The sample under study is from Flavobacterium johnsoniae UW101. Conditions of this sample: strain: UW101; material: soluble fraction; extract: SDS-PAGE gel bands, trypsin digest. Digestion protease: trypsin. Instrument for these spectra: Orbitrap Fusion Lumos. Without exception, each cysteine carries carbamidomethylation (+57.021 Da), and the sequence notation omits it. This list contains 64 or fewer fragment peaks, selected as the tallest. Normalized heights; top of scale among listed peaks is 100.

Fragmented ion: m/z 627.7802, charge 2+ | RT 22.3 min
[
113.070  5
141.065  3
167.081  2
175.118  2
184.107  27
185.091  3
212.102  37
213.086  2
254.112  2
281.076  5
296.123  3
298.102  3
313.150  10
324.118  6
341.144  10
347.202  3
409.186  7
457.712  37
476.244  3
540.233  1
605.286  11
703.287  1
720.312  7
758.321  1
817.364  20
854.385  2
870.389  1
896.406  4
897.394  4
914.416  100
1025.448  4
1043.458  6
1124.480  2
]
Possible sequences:
1. [Delta:H(2)C(2)]-NAEPPDEETAR: 0.80
2. another sequence or form: 0.20
Fragment ions: [(113.070, "a1"), (141.065, "b1"), (175.118, "y1"), (184.107, "a2"), (185.091, "PD-28 internal"), (212.102, "b2"), (213.086, "PD internal"), (313.150, "a3"), (324.118, "b3-17"), (341.144, "b3"), (347.202, "y3"), (409.186, "y7(2+)"), (457.712, "y8(2+)"), (476.244, "y4"), (605.286, "y5"), (703.287, "y6-17"), (720.312, "y6"), (817.364, "y7"), (896.406, "y8-18"), (897.394, "y8-17"), (914.416, "y8"), (1025.448, "y9-18"), (1043.458, "y9")]